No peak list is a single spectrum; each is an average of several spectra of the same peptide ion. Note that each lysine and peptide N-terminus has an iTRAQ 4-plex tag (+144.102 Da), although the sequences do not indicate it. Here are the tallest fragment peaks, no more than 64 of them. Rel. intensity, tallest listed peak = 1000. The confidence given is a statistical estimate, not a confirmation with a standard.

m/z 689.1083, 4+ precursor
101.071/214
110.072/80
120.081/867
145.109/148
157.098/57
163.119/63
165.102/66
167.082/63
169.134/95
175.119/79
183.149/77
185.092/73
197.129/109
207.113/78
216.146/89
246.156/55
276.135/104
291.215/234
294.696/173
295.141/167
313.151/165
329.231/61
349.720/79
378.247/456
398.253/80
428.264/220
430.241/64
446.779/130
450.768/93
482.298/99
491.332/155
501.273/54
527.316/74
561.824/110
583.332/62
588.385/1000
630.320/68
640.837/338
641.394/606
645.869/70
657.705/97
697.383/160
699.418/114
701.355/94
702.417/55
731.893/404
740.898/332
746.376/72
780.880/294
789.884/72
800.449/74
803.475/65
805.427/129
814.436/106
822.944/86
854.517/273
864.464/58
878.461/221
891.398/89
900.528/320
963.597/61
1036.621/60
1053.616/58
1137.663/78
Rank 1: AIS[+79.9663]SEGARPAVDLSFQPSQPLSK [75%]; alternatively AISS[+79.9663]EGARPAVDLSFQPSQPLSK [20%]
Same sequence; the site is what is uncertain.
Protein's organism: Mus musculus
Ions assigned (best match):
291.215  y1
378.247  y2
491.332  y3
588.385  y4
294.696  y4++
803.475  y6
900.528  y7
450.768  y7++
216.146  b1
329.231  b2
746.376  b13++
789.884  b14++
699.418  y5-NH3
349.720  y5-H2O++
398.253  b3-H3PO4
583.332  b11-H3PO4++
640.837  b12-H3PO4++
697.383  b13-H3PO4++
740.898  b14-H3PO4++
780.880  b14-H2O++
814.436  b15-H3PO4++
878.461  b16-H3PO4++
157.098  internal PS-CO
167.082  internal PS-H2O
185.092  internal PS
276.135  internal FQ
295.141  internal QPS-H2O
313.151  internal QPS
101.071  Q immonium
120.081  F immonium
145.109  whole tag

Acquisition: The sample was sourced from Mus musculus. Peptides were fragmented with HCD.